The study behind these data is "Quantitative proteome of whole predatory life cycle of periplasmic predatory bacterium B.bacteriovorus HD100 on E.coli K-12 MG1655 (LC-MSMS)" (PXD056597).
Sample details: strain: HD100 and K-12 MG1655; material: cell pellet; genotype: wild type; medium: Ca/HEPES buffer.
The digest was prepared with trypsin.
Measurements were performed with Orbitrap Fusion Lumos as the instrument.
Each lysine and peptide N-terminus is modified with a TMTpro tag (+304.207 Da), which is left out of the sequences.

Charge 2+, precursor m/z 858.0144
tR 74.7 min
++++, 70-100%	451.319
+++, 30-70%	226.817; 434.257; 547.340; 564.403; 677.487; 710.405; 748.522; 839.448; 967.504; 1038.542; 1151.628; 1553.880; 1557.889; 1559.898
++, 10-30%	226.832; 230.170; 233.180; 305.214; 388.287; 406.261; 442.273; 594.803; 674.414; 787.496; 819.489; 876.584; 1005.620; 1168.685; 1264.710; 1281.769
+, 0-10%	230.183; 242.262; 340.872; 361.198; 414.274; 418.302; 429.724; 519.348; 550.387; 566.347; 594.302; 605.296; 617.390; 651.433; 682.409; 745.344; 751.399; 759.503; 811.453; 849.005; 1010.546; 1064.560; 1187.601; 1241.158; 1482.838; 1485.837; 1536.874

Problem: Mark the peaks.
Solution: y1 at 451.319, y2 at 564.403, y3 at 677.487, y4 at 748.522, y5 at 876.584, y6 at 1005.620, y7 at 1168.685, y8 at 1281.769, b1 at 434.257, b2 at 547.340, b3 at 710.405, b4 at 839.448, b5 at 967.504, b6 at 1038.542, b7 at 1151.628, b8 at 1264.710, a1 at 406.261, a2 at 519.348, a3 at 682.409, a4 at 811.453, a6 at 1010.546, parent-H2O++ at 849.005, whole tag at 305.214

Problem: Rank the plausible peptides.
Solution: ELYEQALLK
Posterior probability: 99%
Close rivals: none found

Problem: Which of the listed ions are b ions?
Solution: b1, b2, b3, b4, b5, b6, b7 and b8.

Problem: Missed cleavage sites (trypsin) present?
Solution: The peptide contains none.

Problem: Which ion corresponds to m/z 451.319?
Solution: The signal at m/z 451.319 is annotated y1: the last residue (K), charge 1+.

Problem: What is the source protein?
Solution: Succinylglutamic semialdehyde dehydrogenase (astD, Q6MRF6), residues 429 to 437.